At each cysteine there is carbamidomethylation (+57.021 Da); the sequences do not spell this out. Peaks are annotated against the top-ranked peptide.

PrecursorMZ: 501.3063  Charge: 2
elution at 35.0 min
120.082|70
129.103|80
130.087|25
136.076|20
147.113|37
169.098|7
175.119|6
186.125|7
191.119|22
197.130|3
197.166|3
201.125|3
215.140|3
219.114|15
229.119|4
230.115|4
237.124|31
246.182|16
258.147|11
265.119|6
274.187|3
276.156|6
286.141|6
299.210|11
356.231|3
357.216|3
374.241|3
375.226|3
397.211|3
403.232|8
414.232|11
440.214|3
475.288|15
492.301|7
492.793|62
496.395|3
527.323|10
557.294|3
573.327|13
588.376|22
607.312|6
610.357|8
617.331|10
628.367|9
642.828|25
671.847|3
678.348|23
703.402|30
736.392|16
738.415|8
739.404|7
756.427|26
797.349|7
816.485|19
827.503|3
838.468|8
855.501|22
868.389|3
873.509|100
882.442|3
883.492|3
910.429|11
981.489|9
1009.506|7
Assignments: 147.11 y1; 246.18 y2; 374.24 y3; 475.29 y4; 588.38 y5; 703.40 y6; 816.49 y7; 873.51 y8; 186.13 b2; 299.21 b3; 414.23 b4; 527.32 b5; 628.37 b6; 756.43 b7; 855.50 b8; 129.10 y1-H2O; 130.09 y1-NH3; 356.23 y3-H2O; 357.22 y3-NH3; 169.10 b2-NH3; 397.21 b4-NH3; 610.36 b6-H2O; 738.42 b7-H2O; 739.40 b7-NH3; 838.47 b8-NH3; 827.50 a8; 492.30 precursor-H2O^2; 492.79 precursor-NH3^2; 197.13 internal LT-H2O; 201.13 internal ID-CO; 215.14 internal LT; 229.12 internal ID; 230.12 internal TQ; 286.14 internal GID
Likeliest peptide: KGIDLTQVK - 0.99
Error: +6.3 ppm; Share of listed intensity explained: 62%; Backbone bonds with an ion: 8 of 8; From protein: Dihydrolipoyllysine-residue acetyltransferase component of pyruvate dehydrogenase complex, mitochondrial (DLAT, P10515); Location: 368-376; Species: Homo sapiens; Precursor neutral mass: 1000.598 Da; Order not shown by the fragments: none

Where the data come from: The analysed material came from Homo sapiens. MS/MS fragmentation: HCD.